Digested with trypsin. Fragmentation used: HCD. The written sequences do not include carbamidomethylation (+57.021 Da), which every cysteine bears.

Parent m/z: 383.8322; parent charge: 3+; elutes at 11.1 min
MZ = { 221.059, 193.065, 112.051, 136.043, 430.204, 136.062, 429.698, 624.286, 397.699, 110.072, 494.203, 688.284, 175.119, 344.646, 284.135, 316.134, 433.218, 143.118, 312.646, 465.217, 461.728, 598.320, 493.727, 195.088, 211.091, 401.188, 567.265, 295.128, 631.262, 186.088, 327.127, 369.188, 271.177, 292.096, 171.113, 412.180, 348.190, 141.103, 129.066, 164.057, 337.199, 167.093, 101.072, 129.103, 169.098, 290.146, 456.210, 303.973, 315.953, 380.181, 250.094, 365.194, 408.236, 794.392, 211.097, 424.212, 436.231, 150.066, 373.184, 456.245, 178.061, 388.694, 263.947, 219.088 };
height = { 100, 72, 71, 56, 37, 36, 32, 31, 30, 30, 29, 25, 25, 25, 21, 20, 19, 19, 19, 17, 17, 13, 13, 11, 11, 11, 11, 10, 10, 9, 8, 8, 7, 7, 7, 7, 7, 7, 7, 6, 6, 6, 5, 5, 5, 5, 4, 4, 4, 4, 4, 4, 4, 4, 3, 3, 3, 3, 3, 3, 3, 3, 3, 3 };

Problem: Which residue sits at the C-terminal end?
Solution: R, that is, arginine.

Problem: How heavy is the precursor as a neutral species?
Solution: With 1.00728 as the proton mass, (m/z − 1.00728) × 3 = 1148.475 Da.

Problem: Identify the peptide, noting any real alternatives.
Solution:
- M(+31.99)GAGLGHGM(+15.99)DR	0.90

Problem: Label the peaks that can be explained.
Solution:
mz,ion
221.059,b2
193.065,a2
136.043,a1
430.204,y4-CH4SO
429.698,y8(2+)
624.286,y6-CH4SO
397.699,y8-CH4SO(2+)
110.072,imm H
494.203,y4
688.284,y6
175.119,y1
344.646,y6(2+)
284.135,y5-CH4SO(2+)
316.134,y5(2+)
433.218,y9-CH4SO(2+)
143.118,int GL-CO
312.646,y6-CH4SO(2+)
465.217,y9(2+)
461.728,y10-CH4SO(2+)
493.727,y10(2+)
195.088,int GH
401.188,y7(2+)
567.265,y5-CH4SO
631.262,y5
186.088,int GAG
369.188,y7-CH4SO(2+)
292.096,b3
171.113,int GL
129.066,int GA
167.093,int GH-CO
101.072,int GA-CO
290.146,y2
456.210,y9-H2O(2+)
365.194,int GLGH
794.392,y8-CH4SO
373.184,y3-CH4SO

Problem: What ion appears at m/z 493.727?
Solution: The peak at m/z 493.727 belongs to y10(2+), i.e. the last 10 residues (GAGLGHGMDR), charge 2+.

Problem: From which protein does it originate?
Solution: Heterogeneous nuclear ribonucleoprotein M (Hnrnpm, Q9D0E1), residues 418 to 428.